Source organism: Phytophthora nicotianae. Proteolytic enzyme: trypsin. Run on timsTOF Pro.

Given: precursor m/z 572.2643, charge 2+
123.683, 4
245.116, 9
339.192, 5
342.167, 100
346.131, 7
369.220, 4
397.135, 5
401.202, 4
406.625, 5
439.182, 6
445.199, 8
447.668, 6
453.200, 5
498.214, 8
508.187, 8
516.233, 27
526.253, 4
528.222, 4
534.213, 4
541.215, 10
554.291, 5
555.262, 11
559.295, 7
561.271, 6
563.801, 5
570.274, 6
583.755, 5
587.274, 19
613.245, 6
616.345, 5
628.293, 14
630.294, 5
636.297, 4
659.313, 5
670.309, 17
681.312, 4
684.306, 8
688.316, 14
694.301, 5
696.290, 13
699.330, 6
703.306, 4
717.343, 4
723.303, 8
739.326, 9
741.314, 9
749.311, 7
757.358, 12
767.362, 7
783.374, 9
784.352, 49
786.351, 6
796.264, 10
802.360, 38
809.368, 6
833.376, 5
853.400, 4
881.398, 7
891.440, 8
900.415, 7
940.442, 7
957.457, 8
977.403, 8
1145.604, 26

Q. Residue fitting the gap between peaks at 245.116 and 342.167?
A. With a residue mass of 97.053, proline (P) matches the gap of 97.051.

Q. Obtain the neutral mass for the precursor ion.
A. The calculation (m/z − 1.00728) × 2 returns 1142.514 Da.

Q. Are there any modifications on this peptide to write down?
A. None.

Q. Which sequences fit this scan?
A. TEDVAATNPPE
Certainty: firm

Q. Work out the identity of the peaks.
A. {"y3": 342.17, "b8-H2O": 784.35, "b8": 802.36, "b5": 516.23, "b6": 587.27, "b7-H2O": 670.31, "b7": 688.32, "y6": 628.29, "y2": 245.12, "b5-H2O": 498.21, "b4": 445.20, "b3": 346.13, "b9-H2O": 881.40, "y4-NH3": 439.18, "y7": 699.33, "y7-H2O": 681.31}

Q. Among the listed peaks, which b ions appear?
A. b3, b4, b5, b6, b7 and b8.

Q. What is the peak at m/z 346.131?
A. The ion b3 accounts for m/z 346.131: the first 3 residues (TED), charge 1+.

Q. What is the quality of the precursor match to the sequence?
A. Error +4.3 ppm vs. calculated m/z 572.2619.

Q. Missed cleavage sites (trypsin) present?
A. Count: 0.